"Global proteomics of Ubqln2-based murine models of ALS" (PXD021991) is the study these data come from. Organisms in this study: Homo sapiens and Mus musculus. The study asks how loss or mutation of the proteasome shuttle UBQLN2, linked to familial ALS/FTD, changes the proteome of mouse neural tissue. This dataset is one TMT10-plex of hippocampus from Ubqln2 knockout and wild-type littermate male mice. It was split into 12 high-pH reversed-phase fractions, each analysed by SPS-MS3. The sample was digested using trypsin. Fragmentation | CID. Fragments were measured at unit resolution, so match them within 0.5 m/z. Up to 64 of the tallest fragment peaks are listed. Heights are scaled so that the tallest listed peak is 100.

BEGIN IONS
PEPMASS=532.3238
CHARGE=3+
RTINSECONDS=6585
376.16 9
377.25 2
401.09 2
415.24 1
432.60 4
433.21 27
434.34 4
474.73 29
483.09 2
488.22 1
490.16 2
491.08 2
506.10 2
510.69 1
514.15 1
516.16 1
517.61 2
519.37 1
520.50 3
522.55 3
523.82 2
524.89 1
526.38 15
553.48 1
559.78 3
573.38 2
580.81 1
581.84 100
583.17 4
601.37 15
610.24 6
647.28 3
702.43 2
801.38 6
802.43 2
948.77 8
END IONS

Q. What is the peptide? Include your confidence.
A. [+229.1629]-VSGGTAVFITGK[+229.1629] (confident, 99%)

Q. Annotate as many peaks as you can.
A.
y1: 376.16
y1 iso1: 377.25
y2: 433.21
y2 iso1: 434.34
b8^2: 474.73
parent-18^3: 526.38
b10^2: 581.84
b11-18^2: 601.37
b11^2: 610.24
y4: 647.28
b6: 702.43
b7: 801.38
b7 iso1: 802.43

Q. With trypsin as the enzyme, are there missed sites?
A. Missed sites: 0.

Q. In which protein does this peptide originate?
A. von Willebrand factor A domain-containing protein 5A (Vwa5a, Q99KC8, Mus musculus), residues 436 to 447.

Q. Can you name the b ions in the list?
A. b6, b7, b8, b10 and b11.

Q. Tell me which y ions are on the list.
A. y1, y2 and y4.